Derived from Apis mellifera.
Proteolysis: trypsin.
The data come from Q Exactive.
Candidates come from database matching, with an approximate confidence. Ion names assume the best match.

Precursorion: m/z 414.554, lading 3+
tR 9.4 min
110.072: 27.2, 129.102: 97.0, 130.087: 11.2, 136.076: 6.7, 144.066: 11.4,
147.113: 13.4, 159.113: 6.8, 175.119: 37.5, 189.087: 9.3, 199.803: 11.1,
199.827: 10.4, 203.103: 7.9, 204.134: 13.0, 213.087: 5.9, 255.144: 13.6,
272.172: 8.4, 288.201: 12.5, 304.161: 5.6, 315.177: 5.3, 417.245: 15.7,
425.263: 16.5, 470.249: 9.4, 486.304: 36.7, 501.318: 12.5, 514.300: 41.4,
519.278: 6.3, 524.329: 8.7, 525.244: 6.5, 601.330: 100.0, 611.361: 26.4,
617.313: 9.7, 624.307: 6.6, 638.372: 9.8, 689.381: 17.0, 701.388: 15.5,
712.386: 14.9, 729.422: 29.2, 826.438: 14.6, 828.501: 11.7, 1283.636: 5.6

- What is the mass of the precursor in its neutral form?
  The value is 1240.640 Da, the product of (m/z − 1.00728) and 3.

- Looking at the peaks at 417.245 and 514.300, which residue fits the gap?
  Measured gap 97.055 versus residue mass 97.053: a match to proline (P).

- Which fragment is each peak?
  175.119 y1 +R, 304.161 y2 +E, 417.245 y3 +L, 514.300 y4 +P, 601.330 y5 +S

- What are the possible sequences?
  QEKPGTSPLER (confidence 95%)
Probably co-isolated: VSGTAHAVSEVGK, 3+, precursor 414.55. Ions: 147.113 y1, 204.134 y2, 519.278 y5, 624.307 b7, 689.381 y7, 826.438 y8